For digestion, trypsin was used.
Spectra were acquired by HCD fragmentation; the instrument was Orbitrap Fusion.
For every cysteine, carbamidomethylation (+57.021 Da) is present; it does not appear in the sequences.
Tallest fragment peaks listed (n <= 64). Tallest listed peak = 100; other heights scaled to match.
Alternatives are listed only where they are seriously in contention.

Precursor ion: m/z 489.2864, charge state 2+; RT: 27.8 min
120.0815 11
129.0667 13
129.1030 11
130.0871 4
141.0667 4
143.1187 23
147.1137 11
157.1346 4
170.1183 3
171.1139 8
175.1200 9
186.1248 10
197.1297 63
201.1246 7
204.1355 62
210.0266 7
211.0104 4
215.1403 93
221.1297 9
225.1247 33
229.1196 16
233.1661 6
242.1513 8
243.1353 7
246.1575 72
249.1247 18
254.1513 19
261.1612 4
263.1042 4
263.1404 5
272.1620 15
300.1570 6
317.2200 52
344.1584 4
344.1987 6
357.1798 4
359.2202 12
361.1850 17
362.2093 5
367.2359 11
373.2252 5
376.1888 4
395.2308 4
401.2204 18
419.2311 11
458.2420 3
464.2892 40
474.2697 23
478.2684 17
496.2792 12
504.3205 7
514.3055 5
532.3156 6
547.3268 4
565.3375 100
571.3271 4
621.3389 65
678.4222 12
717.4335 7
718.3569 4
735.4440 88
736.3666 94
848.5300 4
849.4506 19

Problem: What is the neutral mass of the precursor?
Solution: Neutral mass: 976.558 Da; formula: (m/z − 1.00728) × 2.

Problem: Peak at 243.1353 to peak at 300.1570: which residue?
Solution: The gap is 57.0217, which matches glycine (G), residue mass 57.0215.

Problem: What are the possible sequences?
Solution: ELGLTFLGK
Confidence: confident
Alternative assignments: none found

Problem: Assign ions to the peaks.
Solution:
120.0815: Imm-F
129.1030: y1-H2O
130.0871: y1-NH3
143.1187: LG-CO internal
147.1137: y1
171.1139: LG internal
186.1248: y2-H2O
204.1355: y2
215.1403: a2
221.1297: TF-CO internal
225.1247: b2-H2O
233.1661: FL-CO internal
243.1353: b2
249.1247: TF internal
261.1612: FL internal
272.1620: a3
300.1570: b3
317.2200: y3
344.1987: LTF-H2O internal
359.2202: y7-H2O++
362.2093: LTF internal
395.2308: b4-H2O
419.2311: GLTF internal
464.2892: y4
496.2792: b5-H2O
547.3268: y5-H2O
565.3375: y5
678.4222: y6
717.4335: y7-H2O
735.4440: y7
848.5300: y8
Apparently also in the isolation window: GALDFLDAR, charge 2, m/z 489.26; its peaks: b2 129.0667, y1 175.1200, b3 242.1513, y2 246.1575, b4 357.1798, y3 361.1850, y4 474.2697, y5 621.3389, y6 736.3666, y7 849.4506